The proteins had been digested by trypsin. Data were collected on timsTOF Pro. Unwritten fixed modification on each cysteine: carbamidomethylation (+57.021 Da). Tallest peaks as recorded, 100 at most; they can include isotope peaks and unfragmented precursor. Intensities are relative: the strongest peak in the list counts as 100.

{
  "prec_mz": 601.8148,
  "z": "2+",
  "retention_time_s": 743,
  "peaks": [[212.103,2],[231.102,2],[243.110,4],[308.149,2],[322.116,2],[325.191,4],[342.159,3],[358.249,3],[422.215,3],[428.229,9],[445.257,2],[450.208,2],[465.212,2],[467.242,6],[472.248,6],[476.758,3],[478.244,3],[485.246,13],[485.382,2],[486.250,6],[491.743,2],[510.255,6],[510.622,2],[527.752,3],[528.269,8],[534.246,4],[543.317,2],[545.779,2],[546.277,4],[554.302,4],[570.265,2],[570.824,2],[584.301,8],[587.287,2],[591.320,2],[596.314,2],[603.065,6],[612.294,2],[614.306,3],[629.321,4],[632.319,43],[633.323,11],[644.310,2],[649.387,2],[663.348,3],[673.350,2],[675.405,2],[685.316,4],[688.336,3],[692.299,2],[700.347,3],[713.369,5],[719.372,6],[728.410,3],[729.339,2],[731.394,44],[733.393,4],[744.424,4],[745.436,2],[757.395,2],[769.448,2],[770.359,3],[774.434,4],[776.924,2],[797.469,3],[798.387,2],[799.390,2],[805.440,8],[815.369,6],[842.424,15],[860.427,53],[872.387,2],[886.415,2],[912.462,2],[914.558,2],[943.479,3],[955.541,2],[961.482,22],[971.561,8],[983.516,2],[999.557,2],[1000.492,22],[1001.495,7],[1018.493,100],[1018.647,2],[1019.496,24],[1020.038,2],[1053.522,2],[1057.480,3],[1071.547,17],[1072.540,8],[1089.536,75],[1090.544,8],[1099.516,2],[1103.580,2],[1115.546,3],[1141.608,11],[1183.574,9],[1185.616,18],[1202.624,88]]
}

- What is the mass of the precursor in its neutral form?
  Computed: 1201.615 Da. Method: (m/z − 1.00728) × 2.

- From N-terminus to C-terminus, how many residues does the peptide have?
  Number of residues: 12.

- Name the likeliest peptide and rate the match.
  LAGTQ(deam)VFGHSGK
Confidence: near certain

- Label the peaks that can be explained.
  y4 at 428.229, y5 at 485.246, y6 at 632.319, y7 at 731.394, y8 at 860.427, y9 at 961.482, y10 at 1018.493, y11 at 1089.536, b5 at 472.248, b9 at 912.462, y5-H2O at 467.242, y6-H2O at 614.306, y6-NH3++ at 308.149, y7-H2O at 713.369, y8-H2O at 842.424, y9-H2O at 943.479, y10-H2O at 1000.492, y11-H2O at 1071.547, b4-H2O at 325.191, b8-H2O at 757.395, b10-NH3++ at 491.743, parent at 1202.624, FGH internal at 342.159, y5 M+1 at 486.250, y6 M+1 at 633.323, y10-H2O M+1 at 1001.495, y10 M+1 at 1019.496, y11 M+1 at 1090.544

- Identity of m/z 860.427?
  m/z: 860.427 | Ion: y8 | Description: the last 8 residues (QVFGHSGK), charge 1+

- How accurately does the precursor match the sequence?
  Computed m/z 601.8118, giving +4.9 ppm error.

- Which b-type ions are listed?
  b5 and b9.